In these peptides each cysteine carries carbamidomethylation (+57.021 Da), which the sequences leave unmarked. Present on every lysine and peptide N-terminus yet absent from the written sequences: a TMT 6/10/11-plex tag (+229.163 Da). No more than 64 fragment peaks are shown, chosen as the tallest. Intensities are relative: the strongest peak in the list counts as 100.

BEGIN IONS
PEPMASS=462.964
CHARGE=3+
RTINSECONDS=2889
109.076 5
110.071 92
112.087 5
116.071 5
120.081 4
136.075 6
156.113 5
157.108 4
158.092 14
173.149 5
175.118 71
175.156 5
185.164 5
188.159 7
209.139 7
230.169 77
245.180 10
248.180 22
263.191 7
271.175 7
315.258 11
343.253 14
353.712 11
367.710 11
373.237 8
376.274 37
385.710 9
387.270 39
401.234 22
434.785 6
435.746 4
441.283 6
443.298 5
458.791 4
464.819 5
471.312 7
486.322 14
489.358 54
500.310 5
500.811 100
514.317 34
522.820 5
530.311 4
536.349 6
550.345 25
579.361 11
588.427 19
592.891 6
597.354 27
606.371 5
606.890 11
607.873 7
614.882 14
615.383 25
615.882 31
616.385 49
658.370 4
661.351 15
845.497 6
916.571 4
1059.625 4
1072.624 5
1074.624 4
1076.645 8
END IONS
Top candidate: IQGKDVLR (prob. 99%)
Mods: only the fixed ones; Molecular formula: C56[13C]8H113N15[15N]2O16; Calculated monoisotopic mass: 1385.8760 Da; Matched intensity: 39%; Backbone bonds with an ion: 6 of 7; Source protein: Nuclear factor related to kappa-B-binding protein (Nfrkb, Q6PIJ4); Residues: 944-951
Interpreted peaks: 112.087 immonium R-17, 157.108 y1-18, 158.092 y1-17, 175.118 y1, 230.169 tag ion, 271.175 y2-17, 315.258 a1, 343.253 b1, 387.270 y3, 434.785 b4-17^2, 443.298 b4^2, 458.791 y6^2, 471.312 b2, 500.811 b5^2, 522.820 y7^2, 530.311 internal GKD, 550.345 b6^2, 606.890 b7^2, 658.370 internal QGKD, 916.571 y6

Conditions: The sample analysed here came from Mus musculus. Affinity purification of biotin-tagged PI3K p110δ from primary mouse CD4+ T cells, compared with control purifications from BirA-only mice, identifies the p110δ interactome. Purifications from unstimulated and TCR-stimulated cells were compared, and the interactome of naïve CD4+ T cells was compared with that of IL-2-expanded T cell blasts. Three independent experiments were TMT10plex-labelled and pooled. Digestion: trypsin. Acquisition: HCD on Q Exactive Plus.